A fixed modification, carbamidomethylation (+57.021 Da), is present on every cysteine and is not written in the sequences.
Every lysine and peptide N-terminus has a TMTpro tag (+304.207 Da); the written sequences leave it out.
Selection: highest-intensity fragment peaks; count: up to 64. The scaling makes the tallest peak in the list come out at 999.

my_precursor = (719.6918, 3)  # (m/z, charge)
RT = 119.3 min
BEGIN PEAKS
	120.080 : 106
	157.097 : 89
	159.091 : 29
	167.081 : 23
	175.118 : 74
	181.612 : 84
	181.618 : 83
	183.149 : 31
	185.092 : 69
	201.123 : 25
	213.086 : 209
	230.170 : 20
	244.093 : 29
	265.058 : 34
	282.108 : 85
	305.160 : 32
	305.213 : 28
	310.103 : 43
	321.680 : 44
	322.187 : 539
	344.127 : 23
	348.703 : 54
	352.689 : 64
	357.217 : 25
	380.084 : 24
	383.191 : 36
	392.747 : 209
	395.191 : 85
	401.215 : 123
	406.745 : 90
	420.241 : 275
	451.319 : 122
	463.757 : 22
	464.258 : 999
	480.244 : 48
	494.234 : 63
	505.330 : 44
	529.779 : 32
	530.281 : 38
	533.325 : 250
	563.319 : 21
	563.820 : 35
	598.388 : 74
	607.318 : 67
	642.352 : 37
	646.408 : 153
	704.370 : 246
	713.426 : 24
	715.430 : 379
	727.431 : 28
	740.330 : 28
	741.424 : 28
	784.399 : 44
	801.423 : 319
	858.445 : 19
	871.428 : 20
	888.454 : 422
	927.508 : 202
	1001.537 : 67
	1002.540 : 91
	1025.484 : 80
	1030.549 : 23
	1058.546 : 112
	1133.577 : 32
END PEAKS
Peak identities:
ion	m/z
imm(F)	120.080
int. SP-CO	157.097
int. SP-H2O	167.081
y1	175.118
int. SP	185.092
int. IS	201.123
int. PD	213.086
int. S[Phospho]P	265.058
y2-NH3	305.160
cleaved tag	305.213
y2	322.187
int. PDM	344.127
y6^2+	352.689
int. S[Phospho]PD	380.084
int. PLGD	383.191
y7^2+	401.215
b1	420.241
int. PPLGD	480.244
y4	494.234
a2	505.330
b2	533.325
y5	607.318
b3	646.408
y6	704.370
b4-H3PO4	715.430
y7-NH3	784.399
y7	801.423
y8-NH3	871.428
y8	888.454
b6-H3PO4	927.508
y9	1001.537
b6	1025.484
b7-H3PO4	1058.546
Putative peptide: DILS[Phospho]PDMISPPLGDFR
How sure: 0.99
Mods: phosphorylation on S4
Chemical formula: C87[13C]7H151N20[15N]2O31PS
Precursor mass error: -0.6 ppm
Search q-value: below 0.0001
Protein: Cdc42 effector protein 3 (CDC42EP3, Q9UKI2)
Residues: 24-39
Measured neutral mass: 2156.054 Da

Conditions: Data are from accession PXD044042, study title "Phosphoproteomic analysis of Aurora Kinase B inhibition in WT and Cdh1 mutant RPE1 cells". Source organism: Homo sapiens. Sample conditions: strain: RPE1; material: cells; tmt mix: wild type and Cdh1 mutant, barasertib and untreated. Protease used: trypsin. The measurements used Orbitrap Eclipse as the mass spectrometer and HCD for fragmentation.